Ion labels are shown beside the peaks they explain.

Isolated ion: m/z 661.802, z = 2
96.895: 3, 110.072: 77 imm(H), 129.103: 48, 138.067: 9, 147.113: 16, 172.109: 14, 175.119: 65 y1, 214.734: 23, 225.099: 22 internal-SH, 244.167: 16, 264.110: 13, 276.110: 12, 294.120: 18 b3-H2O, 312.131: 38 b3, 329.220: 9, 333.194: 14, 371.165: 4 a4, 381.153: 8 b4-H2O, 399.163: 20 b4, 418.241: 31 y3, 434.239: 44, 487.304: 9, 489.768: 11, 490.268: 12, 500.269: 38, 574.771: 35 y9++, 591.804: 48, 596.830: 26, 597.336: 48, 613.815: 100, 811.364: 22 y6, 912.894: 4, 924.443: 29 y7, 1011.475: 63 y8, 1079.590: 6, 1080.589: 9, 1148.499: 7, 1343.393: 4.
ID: SSHSLDYDKDR, secure
Modifications: none
Bonds covered: 6 of 10
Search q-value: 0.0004
From protein: Protein TASOR (Tasor, Q69ZR9)
Species: Mus musculus

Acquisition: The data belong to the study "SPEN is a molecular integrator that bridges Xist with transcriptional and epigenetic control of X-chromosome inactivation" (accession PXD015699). The origin of the sample is Mus musculus. Conditions of this sample: material: nuclear extract; extract: GFP-trap immunoprecipitate. The digest was prepared with trypsin. Precursors were fragmented using HCD; instrument: Q Exactive HF-X.